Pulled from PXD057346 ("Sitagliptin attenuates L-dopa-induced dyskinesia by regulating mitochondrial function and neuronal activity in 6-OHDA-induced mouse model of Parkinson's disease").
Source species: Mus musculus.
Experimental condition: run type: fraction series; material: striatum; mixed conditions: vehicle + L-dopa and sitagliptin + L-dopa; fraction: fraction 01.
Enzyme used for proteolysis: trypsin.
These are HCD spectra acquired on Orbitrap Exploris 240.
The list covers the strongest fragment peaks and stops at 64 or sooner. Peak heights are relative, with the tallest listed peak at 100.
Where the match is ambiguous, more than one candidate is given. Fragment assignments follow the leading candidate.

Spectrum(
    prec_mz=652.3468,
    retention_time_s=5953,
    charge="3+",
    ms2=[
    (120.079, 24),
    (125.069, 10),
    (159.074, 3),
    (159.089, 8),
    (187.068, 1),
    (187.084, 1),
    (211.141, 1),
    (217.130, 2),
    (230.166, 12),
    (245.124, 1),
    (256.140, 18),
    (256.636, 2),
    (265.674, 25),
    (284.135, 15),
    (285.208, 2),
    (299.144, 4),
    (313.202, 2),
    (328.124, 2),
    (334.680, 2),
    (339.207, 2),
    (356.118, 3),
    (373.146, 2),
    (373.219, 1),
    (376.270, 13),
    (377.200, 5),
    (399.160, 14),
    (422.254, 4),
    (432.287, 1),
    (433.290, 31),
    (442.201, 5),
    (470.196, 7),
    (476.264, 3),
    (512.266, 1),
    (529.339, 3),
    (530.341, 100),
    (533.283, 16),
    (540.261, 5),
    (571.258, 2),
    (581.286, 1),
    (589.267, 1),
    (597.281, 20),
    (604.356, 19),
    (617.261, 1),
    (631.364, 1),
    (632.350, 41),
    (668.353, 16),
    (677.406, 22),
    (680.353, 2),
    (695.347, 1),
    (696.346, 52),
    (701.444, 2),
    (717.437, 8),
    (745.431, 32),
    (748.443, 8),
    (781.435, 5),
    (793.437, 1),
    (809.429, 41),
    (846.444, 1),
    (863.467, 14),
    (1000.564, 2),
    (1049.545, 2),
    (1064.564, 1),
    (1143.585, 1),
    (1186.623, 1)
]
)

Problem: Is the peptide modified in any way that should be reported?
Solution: Yep: a TMT 6/10/11-plex tag on the N-terminus, oxidation on M1, deamidation on N8 and a TMT 6/10/11-plex tag on K13.

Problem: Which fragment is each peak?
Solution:
* 376.270 = y1
* 433.290 = y2
* 530.341 = y3
* 265.674 = y3^2
* 677.406 = y4
* 339.207 = y4^2
* 748.443 = y5
* 863.467 = y6
* 1049.545 = y7
* 377.200 = b1
* 540.261 = b2
* 597.281 = b3
* 696.346 = b4
* 809.429 = b5
* 846.444 = y6-NH3
* 476.264 = b2-CH4SO
* 533.283 = b3-CH4SO
* 632.350 = b4-CH4SO
* 745.431 = b5-CH4SO
* 1143.585 = b8-CH4SO
* 512.266 = a2
* 668.353 = a4
* 781.435 = a5
* 159.074 = int(N[Deamidated]A-CO)
* 187.068 = int(N[Deamidated]A)
* 211.141 = int(LP)
* 217.130 = int(FP-CO)
* 245.124 = int(FP)
* 256.140 = int(PW-CO)
* 284.135 = int(PW)
* 373.146 = int(WN[Deamidated]A)
* 399.160 = int(PWN[Deamidated])
* 470.196 = int(PWN[Deamidated]A)
* 617.261 = int(PWN[Deamidated]AF)
* 120.079 = imm(F)
* 159.089 = imm(W)
* 230.166 = whole tag

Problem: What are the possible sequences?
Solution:
1. [TMT6plex]-M[Oxidation]YGVLPWN[Deamidated]AFPGK[TMT6plex] [0.99]